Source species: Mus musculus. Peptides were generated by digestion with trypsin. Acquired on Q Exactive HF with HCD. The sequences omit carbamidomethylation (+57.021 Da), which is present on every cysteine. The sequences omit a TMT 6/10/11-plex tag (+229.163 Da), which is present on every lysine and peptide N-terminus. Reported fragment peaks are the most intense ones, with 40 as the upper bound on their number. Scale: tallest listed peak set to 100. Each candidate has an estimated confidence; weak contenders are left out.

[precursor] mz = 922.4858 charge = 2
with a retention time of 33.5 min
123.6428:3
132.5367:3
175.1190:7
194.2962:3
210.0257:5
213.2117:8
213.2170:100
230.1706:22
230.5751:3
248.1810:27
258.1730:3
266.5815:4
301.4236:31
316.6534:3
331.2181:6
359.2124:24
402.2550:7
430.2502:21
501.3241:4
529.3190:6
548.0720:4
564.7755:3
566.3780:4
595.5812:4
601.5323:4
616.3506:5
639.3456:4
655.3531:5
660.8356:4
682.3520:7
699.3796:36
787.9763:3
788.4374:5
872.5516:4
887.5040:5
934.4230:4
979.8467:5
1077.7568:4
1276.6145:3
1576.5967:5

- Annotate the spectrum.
  y1+ +R = 175.12; y6+ = 699.38; b1+ +E = 359.21; b2+ +A = 430.25; b3+ +V = 529.32; b4+ +S = 616.35; b6+ +TA = 788.44; b7+ +V = 887.50; y6-NH3+ = 682.35; a1+ = 331.22; a2+ = 402.26; a3+ = 501.32; whole tag = 230.17

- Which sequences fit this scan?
  EAVSTAVEEPPTTQR
Certainty: 99%
Close rivals: none found

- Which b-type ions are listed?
  b1, b2, b3, b4, b6 and b7.

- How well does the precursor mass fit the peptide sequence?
  Referenced to the computed m/z of 922.4836, the error is +2.4 ppm.